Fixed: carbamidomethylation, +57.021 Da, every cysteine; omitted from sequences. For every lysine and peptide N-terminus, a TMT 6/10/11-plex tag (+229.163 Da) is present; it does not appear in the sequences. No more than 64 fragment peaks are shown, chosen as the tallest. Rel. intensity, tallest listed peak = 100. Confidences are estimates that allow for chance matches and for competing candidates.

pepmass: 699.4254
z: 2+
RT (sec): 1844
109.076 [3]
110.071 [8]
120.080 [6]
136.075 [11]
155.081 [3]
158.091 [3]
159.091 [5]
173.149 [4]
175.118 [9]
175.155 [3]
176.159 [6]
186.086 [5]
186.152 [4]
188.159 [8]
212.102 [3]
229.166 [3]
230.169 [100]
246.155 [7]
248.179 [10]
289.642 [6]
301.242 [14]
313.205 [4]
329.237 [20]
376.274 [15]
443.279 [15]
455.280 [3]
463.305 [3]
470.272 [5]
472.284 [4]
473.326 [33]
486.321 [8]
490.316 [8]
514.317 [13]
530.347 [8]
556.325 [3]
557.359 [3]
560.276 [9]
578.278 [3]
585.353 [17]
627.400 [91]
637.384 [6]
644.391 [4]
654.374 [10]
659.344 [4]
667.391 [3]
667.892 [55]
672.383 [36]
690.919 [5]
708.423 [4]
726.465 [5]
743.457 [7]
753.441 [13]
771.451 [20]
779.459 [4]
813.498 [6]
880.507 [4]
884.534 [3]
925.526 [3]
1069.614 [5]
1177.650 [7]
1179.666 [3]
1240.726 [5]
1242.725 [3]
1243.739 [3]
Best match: VNAASVPGPK
Certainty: 0.99
Next best: none
Chemical formula: C57[13C]8H110N14[15N]2O17
Theoretical neutral mass: 1396.8444 Da
Precursor mass error: -5.8 ppm
Bond coverage: 9 of 9
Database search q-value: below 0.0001
Protein's organism: Mus musculus
Observed mass: 1396.836 Da
Interpreted peaks: [(155.081, "internal-PG"), (158.091, "internal-NA-CO"), (186.086, "internal-NA"), (230.169, "intact tag"), (301.242, "a1"), (329.237, "b1"), (376.274, "y1"), (443.279, "b2"), (473.326, "y2"), (486.321, "a3"), (514.317, "b3"), (530.347, "y3"), (557.359, "a4"), (585.353, "b4"), (627.400, "y4"), (644.391, "a5"), (654.374, "b5-H2O"), (672.383, "b5"), (690.919, "parent-NH3++"), (726.465, "y5"), (743.457, "a6"), (753.441, "b6-H2O"), (771.451, "b6"), (813.498, "y6"), (884.534, "y7"), (925.526, "b8"), (1069.614, "y9")]

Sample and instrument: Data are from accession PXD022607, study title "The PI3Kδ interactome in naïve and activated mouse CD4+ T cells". In terms of species, the sample is from Mus musculus. Digestion: trypsin. Fragmentation by HCD; spectra measured on Q Exactive Plus.